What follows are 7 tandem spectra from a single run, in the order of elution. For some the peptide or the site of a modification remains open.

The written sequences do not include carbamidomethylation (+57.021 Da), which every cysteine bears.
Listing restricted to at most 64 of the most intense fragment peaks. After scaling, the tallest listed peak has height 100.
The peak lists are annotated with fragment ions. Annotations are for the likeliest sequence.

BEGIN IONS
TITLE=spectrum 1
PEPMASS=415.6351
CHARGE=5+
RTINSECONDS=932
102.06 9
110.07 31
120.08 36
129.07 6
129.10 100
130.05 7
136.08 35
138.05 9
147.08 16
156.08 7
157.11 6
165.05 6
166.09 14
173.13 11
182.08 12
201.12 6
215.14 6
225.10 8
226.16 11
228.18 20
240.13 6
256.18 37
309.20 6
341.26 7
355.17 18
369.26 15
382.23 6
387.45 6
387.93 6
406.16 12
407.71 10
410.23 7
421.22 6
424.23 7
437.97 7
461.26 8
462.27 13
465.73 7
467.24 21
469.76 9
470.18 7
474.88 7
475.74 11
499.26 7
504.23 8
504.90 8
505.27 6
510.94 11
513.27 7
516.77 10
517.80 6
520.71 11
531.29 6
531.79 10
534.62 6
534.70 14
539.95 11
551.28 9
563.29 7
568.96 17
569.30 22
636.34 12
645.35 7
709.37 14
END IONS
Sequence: unidentified

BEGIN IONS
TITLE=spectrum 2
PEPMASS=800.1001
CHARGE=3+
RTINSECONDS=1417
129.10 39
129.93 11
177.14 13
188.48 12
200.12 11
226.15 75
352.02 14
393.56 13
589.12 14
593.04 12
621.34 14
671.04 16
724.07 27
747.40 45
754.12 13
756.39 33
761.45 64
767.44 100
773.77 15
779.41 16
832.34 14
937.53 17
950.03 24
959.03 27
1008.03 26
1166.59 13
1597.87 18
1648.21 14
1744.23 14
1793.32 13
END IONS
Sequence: unknown

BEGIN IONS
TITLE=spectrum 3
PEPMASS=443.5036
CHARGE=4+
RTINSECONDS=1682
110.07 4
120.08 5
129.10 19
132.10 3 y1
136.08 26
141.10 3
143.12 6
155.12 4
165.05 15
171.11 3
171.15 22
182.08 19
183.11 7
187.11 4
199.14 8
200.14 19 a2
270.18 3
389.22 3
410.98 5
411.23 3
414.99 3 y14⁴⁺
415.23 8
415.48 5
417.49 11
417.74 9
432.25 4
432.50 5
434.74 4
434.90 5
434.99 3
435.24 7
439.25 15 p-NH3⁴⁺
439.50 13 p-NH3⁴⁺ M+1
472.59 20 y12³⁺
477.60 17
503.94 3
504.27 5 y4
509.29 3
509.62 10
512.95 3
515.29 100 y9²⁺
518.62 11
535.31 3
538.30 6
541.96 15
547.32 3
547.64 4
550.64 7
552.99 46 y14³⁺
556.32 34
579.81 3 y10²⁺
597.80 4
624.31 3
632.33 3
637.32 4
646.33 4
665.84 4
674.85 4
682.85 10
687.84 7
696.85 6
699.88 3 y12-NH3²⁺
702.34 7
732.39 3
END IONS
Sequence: NLKTREGNVRVSREL
Confidence: probable
PTMs: none
Formula: C73H131N27O24
Calculated mass: 1769.9860 Da
Share of listed intensity explained: 37%
Order not shown by the fragments: L2-K3, T4-R5, G7-V11, S12-E14

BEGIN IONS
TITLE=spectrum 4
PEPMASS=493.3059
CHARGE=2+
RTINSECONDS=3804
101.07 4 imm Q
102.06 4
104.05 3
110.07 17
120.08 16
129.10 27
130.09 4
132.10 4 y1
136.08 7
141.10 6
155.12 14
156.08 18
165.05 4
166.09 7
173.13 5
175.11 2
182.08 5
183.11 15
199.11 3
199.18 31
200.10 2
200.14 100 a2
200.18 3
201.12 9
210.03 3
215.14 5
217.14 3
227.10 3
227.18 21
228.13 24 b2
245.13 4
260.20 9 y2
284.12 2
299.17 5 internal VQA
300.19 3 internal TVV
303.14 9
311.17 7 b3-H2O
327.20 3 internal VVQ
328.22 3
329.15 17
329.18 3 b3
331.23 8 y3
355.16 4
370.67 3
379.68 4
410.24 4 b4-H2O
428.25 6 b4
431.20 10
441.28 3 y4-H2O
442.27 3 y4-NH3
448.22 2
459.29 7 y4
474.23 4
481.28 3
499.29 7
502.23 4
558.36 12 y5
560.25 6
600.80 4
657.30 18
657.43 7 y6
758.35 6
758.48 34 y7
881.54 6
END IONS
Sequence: NITVVQAKL
Confidence: confident
PTMs: none
Formula: C44H80N12O13
Calculated mass: 984.5968 Da
Share of listed intensity explained: 41%
Protein's organism: Homo sapiens
Order not shown by the fragments: N1-I2

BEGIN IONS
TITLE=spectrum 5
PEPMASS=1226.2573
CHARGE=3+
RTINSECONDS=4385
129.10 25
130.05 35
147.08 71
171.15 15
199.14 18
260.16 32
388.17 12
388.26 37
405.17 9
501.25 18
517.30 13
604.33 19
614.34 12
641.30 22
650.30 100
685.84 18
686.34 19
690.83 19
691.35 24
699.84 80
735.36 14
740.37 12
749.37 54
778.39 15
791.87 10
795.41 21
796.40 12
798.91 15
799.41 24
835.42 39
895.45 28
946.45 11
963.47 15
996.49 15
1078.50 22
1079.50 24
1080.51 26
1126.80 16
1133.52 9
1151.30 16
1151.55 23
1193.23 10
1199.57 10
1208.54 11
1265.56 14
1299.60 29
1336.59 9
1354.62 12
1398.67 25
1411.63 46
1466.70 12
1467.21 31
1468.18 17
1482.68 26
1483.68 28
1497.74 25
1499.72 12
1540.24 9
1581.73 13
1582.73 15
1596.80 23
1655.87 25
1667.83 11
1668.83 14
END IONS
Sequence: none found

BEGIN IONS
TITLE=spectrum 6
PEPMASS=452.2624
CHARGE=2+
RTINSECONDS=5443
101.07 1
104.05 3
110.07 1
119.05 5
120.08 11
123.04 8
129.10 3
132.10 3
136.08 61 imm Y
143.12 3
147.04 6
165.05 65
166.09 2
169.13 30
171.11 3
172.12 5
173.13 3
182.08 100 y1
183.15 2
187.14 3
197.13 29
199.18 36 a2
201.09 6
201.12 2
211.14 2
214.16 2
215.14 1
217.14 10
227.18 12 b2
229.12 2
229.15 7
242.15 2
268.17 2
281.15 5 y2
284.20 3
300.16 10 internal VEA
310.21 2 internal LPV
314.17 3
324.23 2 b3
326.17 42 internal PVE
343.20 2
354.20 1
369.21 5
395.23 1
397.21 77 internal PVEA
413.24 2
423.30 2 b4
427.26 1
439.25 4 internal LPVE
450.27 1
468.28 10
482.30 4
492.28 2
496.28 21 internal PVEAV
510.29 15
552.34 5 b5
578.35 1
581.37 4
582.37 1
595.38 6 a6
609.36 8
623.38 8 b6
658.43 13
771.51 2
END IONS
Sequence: LLPVEAVY
Confidence: probable
PTMs: none
Formula: C44H70N8O12
Calculated mass: 902.5113 Da
Share of listed intensity explained: 57%
Protein's organism: Homo sapiens
Order not shown by the fragments: none

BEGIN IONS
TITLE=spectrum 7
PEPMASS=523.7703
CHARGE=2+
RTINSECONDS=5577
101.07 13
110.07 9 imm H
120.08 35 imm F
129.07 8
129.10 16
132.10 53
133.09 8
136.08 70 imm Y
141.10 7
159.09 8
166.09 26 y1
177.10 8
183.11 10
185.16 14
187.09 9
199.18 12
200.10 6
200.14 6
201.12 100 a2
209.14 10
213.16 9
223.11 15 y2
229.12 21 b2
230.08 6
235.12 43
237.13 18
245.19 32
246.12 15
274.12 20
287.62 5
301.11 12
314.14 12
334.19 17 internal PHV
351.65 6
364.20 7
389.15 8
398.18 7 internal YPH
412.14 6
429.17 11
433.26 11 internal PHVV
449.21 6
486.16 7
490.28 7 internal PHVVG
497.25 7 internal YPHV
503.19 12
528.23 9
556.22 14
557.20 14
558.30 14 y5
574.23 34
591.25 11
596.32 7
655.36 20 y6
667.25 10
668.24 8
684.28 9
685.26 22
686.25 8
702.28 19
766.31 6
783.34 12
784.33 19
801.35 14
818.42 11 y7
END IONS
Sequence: DLYPHVVGF
Confidence: likely

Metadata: Species: Homo sapiens. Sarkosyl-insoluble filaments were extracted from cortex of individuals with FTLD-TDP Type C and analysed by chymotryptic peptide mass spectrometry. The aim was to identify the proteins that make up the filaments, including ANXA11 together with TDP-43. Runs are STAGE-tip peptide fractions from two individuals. Conditions of this sample: material: prefrontal cortex, sarkosyl-insoluble filament extract; clinical group: FTLD-TDP type C; extract: sarkosyl-insoluble, chymotrypsin digest; fraction: 3. Enzymatic digestion was performed using chymotrypsin. Instrument and fragmentation method: Q Exactive Plus, HCD.